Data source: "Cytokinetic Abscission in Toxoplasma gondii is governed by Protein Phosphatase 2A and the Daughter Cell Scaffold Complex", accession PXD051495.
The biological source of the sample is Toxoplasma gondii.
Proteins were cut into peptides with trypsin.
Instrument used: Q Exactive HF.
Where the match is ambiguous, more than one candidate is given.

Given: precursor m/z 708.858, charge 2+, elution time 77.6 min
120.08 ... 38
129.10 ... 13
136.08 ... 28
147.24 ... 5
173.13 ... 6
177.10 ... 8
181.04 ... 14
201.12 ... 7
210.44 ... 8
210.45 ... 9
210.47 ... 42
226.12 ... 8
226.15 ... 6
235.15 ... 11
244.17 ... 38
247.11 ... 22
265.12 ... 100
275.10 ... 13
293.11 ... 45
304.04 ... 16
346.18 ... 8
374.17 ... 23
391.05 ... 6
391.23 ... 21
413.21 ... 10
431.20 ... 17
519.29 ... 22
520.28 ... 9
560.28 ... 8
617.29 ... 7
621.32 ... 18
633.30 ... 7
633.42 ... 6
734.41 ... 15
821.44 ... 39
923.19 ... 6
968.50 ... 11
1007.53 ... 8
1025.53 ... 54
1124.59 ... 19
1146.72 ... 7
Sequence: EYVGFSLTEFPK, 0.99
PTMs: none
Calculated mass: 1415.6973 Da
Explained intensity: 70%
Backbone bonds with an ion: 9 of 11
From protein: Microneme protein MIC17A (TGRH88_083320, A0A7J6K611)
Position in protein: 61-72
Precursor neutral mass: 1415.701 Da
Order taken from the database: E1-Y2, P11-K12
Interpreted peaks:
120.08 ... 38 (imm(F))
129.10 ... 13 (y1-H2O)
136.08 ... 28 (imm(Y))
147.24 ... 5 (unknown)
173.13 ... 6 (SL-CO internal)
177.10 ... 8 (unknown)
181.04 ... 14 (unknown)
201.12 ... 7 (SL internal)
210.44 ... 8 (unknown)
210.45 ... 9 (unknown)
210.47 ... 42 (unknown)
226.12 ... 8 (unknown)
226.15 ... 6 (y2-H2O)
235.15 ... 11 (unknown)
244.17 ... 38 (y2)
247.11 ... 22 (unknown)
265.12 ... 100 (a2)
275.10 ... 13 (b2-H2O)
293.11 ... 45 (b2)
304.04 ... 16 (unknown)
346.18 ... 8 (unknown)
374.17 ... 23 (b3-H2O)
391.05 ... 6 (unknown)
391.23 ... 21 (y3)
413.21 ... 10 (unknown)
431.20 ... 17 (b4-H2O)
519.29 ... 22 (unknown)
520.28 ... 9 (y4)
560.28 ... 8 (unknown)
617.29 ... 7 (unknown)
621.32 ... 18 (y5)
633.30 ... 7 (unknown)
633.42 ... 6 (unknown)
734.41 ... 15 (y6)
821.44 ... 39 (y7)
923.19 ... 6 (unknown)
968.50 ... 11 (y8)
1007.53 ... 8 (y9-H2O)
1025.53 ... 54 (y9)
1124.59 ... 19 (y10)
1146.72 ... 7 (unknown)